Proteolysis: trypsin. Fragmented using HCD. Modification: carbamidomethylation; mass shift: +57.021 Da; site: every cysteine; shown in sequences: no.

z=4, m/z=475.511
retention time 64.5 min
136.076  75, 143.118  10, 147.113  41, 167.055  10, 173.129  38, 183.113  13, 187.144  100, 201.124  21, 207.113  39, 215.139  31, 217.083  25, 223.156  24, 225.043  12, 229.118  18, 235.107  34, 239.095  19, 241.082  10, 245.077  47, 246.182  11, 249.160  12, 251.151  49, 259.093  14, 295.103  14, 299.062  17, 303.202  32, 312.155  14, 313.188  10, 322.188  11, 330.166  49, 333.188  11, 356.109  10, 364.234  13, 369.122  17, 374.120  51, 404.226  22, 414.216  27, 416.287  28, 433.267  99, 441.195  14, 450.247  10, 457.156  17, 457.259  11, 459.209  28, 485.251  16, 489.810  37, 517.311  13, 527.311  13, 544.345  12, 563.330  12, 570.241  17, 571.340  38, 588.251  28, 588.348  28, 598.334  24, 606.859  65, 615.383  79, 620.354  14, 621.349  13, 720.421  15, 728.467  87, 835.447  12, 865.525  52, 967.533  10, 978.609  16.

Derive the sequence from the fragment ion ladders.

The precursor's neutral mass is 1898.015 Da, given m/z 475.511 and charge 4+.

The y-ion series, read from the C-terminus, with a start of 19.018 (water plus a proton):
y1 147.113: +128.095 = K
y2 246.182: +99.069 = V
y3 303.202: +57.020 = G
y4 416.287: +113.085 = L/I
y5 544.345: +128.058 = Q
y6 615.383: +71.038 = A
y7 728.467: +113.084 = L/I
y8 865.525: +137.058 = H
y9 978.609: +113.084 = L/I
Delta (MH+ - last y): 920.41 = residues not identified by this step

b ions: N-terminus first, starting mass one proton (1.007):
b2 215.139: +214.132 = a gap, perhaps L/I + T
b3 330.166: +115.027 = D
b4 459.209: +129.043 = E
b5 588.251: +129.042 = E

Across the two ladders, b 588.251 to the complement of y 978.609: 333.17 = residues not identified by this step

Reading, N- to C-terminus: {214.132}DEE{333.17}LHLAQLGVK (unresolved stretches are given as masses). Each L may be isoleucine.

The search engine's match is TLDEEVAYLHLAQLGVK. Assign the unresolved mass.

Gap 214.132 -> TL (214.132)
Gap 333.17 -> VAY (333.169)
Total: 1898.015 Da calculated, 1898.015 Da from the precursor.

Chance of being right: 0.99
Peak annotations:
147.113: y1
246.182: y2
303.202: y3
416.287: y4
544.345: y5
615.383: y6
728.467: y7
865.525: y8
433.267: y8(2+)
978.609: y9
489.810: y9(2+)
571.340: y10(2+)
606.859: y11(2+)
450.247: y16(4+)
215.139: b2
330.166: b3
459.209: b4
588.251: b5
312.155: b3-18
441.195: b4-18
570.241: b5-18
187.144: a2
201.124: internal-LD-28
207.113: internal-AY-28
217.083: internal-DE-28
223.156: internal-LH-28
229.118: internal-LD
235.107: internal-AY
241.082: internal-EE-18
245.077: internal-DE
251.151: internal-LH
259.093: internal-EE
313.188: internal-LAQ
322.188: internal-HLA
356.109: internal-DEE-18
364.234: internal-LHL
374.120: internal-DEE
414.216: internal-YLH
485.251: internal-AYLH
136.076: Y immonium